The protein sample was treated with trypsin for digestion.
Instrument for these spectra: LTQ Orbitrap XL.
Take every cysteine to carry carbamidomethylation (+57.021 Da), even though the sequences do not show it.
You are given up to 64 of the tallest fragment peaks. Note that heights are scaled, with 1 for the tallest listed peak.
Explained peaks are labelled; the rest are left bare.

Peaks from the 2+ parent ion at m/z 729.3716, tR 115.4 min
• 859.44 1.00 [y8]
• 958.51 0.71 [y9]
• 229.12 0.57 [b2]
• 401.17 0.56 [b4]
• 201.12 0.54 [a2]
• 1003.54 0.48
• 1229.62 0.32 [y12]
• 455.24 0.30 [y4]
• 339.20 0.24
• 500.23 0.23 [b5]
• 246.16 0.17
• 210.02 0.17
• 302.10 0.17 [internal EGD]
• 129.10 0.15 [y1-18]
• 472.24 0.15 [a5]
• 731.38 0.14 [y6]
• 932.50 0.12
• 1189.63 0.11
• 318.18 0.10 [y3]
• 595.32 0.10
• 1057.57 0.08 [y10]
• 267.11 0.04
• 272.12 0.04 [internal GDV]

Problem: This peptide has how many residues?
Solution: Residues: 14.

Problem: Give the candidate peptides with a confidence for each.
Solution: VEGDVVGAYLHGNK
Confidence: 0.99

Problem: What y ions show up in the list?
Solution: y3, y4, y6, y8, y9, y10 and y12.

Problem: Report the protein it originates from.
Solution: Elongation factor Ts (tsf, Q88MH9), residues 138 to 151.

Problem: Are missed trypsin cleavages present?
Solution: It has none.

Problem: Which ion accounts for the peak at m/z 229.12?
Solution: It is b2 at m/z 229.12: the first 2 residues (VE), charge 1+.